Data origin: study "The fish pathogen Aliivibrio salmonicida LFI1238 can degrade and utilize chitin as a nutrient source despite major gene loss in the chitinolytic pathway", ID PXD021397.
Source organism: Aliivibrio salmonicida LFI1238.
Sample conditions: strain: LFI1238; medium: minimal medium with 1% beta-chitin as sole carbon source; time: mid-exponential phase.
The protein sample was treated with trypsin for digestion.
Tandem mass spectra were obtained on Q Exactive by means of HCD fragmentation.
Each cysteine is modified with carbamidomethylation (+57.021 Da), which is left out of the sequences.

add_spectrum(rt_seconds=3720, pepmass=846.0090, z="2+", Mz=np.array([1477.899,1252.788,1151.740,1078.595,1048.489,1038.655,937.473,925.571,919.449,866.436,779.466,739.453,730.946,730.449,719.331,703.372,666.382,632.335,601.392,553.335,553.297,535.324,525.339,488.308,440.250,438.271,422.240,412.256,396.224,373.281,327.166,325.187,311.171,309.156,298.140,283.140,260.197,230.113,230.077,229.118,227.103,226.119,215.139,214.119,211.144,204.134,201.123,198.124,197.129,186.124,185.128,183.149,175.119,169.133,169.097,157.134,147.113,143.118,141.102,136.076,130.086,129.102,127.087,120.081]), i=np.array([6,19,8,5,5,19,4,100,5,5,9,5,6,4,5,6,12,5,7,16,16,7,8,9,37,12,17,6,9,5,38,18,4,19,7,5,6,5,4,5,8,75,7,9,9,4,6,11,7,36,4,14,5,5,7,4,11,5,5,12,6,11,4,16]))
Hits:
1) NVPQTLIPQVIDLLK | very high, 99%
Modifications: none; Calculated monoisotopic mass: 1690.0029 Da; Mass error: +0.3 ppm; Bonds covered: 11 of 14; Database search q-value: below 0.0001; Protein match: Hydrolase (VSAL_I2932, B6EGQ1); Location: 82-96; Order taken from the database: N1-V2, P8-V10
Ion assignments:
m/z 925.57: y8
m/z 327.17: int PQT
m/z 440.25: int PQTL
m/z 186.12: a2
m/z 1038.66: y9
m/z 309.16: int PQT-H2O
m/z 1252.79: y11
m/z 325.19: int VPQ
m/z 553.34: int PQTLI
m/z 553.30: int PQVID
m/z 666.38: int PQVIDL
m/z 438.27: int IPQV
m/z 147.11: y1
m/z 129.10: y1-H2O
m/z 488.31: y4
m/z 214.12: b2
m/z 1151.74: y10
m/z 601.39: y5
m/z 260.20: y2
m/z 130.09: y1-NH3
m/z 1477.90: y13
m/z 730.95: y13-NH3 2+
m/z 373.28: y3
m/z 739.45: y13 2+
m/z 311.17: b3
m/z 730.45: y13-H2O 2+
Probable co-eluting peptide: KYFNLEGLLPEAIESIEEQTGR, charge 3, m/z 846.10; its peaks: y1 175.12, y6 719.33, y8 919.45, y9 1048.49, b9 1078.60